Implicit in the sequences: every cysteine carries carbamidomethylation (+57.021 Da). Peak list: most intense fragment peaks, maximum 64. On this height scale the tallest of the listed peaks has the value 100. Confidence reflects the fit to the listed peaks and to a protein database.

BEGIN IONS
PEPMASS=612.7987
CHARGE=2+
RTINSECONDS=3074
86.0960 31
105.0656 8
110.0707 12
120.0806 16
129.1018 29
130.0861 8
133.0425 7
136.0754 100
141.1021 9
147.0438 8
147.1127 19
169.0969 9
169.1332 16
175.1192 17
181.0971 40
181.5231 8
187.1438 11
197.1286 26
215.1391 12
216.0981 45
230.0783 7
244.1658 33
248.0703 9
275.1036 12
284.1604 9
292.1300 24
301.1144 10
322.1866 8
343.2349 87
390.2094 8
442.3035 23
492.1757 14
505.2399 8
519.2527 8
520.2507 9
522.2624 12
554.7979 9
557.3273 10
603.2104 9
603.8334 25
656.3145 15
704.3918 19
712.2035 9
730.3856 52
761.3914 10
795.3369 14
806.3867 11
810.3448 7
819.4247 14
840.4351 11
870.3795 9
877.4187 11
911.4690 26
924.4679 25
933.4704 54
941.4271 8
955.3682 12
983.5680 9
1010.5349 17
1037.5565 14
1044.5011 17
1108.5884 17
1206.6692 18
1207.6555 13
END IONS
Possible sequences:
1. YQNDFDVPVK | 99%
Monoisotopic mass: 1223.5823 Da | Observed mass: 1223.583 Da | Order taken from the database: Y1-Q2, P8-V9
Fragment ions: immonium F = 120.08, y1-H2O = 129.10, y1-NH3 = 130.09, immonium Y = 136.08, y1 = 147.11, b2-NH3 = 275.10, b2 = 292.13, y3 = 343.23, y4 = 442.30, internal-NDFD = 492.18, y9-H2O^2 = 522.26, y5 = 557.33, y6 = 704.39, y7 = 819.42, y8 = 933.47, y9-NH3 = 1044.50

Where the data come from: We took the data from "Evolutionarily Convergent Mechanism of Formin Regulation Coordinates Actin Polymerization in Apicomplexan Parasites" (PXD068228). The sample was taken from Toxoplasma gondii ME49. Digestion protease: trypsin. Spectrometer: Orbitrap Eclipse.